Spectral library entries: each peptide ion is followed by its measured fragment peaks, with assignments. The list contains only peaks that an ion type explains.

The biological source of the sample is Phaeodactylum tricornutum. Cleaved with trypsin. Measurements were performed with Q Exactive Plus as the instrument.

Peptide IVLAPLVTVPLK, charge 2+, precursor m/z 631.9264
(129.102,370)[y1-H2O] (130.086,134)[y1-NH3] (147.112,273)[y1] (185.164,877)[a2] (213.159,1000)[b2] (282.180,73)[int LAP] (284.196,114)[int VLA] (310.211,203)[int PLV]
(326.243,274)[b3] (357.249,535)[y3] (411.259,123)[int PLVT] (433.788,148)[y8++] (456.316,92)[y4] (510.328,58)[int PLVTV] (557.362,100)[y5] (656.430,122)[y6]
(769.507,47)[y7] (866.567,350)[y8] (937.600,105)[y9] (1050.688,169)[y10]
Confidence in the match: 0.99

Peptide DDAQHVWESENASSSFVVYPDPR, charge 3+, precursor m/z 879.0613
(186.087,29)[int NA] (199.071,12)[int ES-H2O] (217.081,23)[int ES] (226.081,36)[int EN-H2O] (244.092,27)[int EN] (254.160,13)[y2-H2O] (255.145,39)[y2-NH3] (272.171,1000)[y2]
(315.130,12)[int DAQ] (331.122,14)[int SEN] (467.224,12)[y4-NH3] (484.252,52)[y4] (567.215,60)[b5] (647.314,125)[y5] (656.264,36)[b11++] (666.282,116)[b6]
(683.276,13)[b12-NH3++] (691.782,100)[b12++] (726.300,13)[b13-H2O++] (735.305,13)[b13++] (746.383,133)[y6] (845.448,89)[y7] (852.352,61)[b7] (981.401,84)[b8]
(992.516,38)[y8] (1050.432,24)[b9-H2O] (1079.553,45)[y9] (1166.578,31)[y10] (1179.470,29)[b10-H2O] (1197.480,34)[b10] (1253.612,31)[y11] (1311.529,25)[b11]
(1382.559,26)[b12]
Confidence in the match: 0.99

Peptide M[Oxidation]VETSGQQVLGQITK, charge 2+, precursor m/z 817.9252
(129.102,406)[y1-H2O] (130.086,100)[y1-NH3] (143.117,74)[int LG-CO] (147.112,156)[y1] (171.112,34)[int LG] (183.112,121)[b2-CH4SO] (186.086,148)[int GQ] (215.138,33)[int IT]
(219.115,1000)[a2] (242.149,34)[int QI] (247.110,524)[b2] (248.160,222)[y2] (299.170,99)[int LGQ] (312.154,154)[b3-CH4SO] (314.143,31)[int GQQ] (361.243,134)[y3]
(374.165,33)[int TSGQ] (376.152,397)[b3] (413.203,77)[b4-CH4SO] (459.187,74)[b4-H2O] (477.200,83)[b4] (489.300,42)[y4] (546.323,472)[y5] (659.406,353)[y6]
(758.474,150)[y7] (886.527,114)[y8] (1071.620,188)[y10] (1158.648,239)[y11] (1259.691,253)[y12] (1388.731,223)[y13]
Confidence in the match: 0.99

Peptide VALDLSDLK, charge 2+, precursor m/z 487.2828
(72.081,1000)[imm. V] (84.081,54)[imm. K-NH3] (86.097,781)[imm. L/I] (129.102,101)[y1-H2O] (130.086,41)[y1-NH3] (143.118,535)[a2] (147.112,104)[y1] (157.133,93)[int AL-CO]
(171.112,270)[b2] (173.128,45)[int LS-CO] (185.128,45)[int AL] (201.123,95)[int LS] (229.117,94)[int LD] (242.186,73)[y2-H2O] (260.196,192)[y2] (300.154,55)[int ALD]
(316.150,57)[int DLS] (375.222,49)[y3] (431.176,51)[int DLSD] (462.255,74)[y4] (575.338,110)[y5] (690.365,140)[y6] (803.448,154)[y7] (874.485,93)[y8]
Confidence in the match: 0.99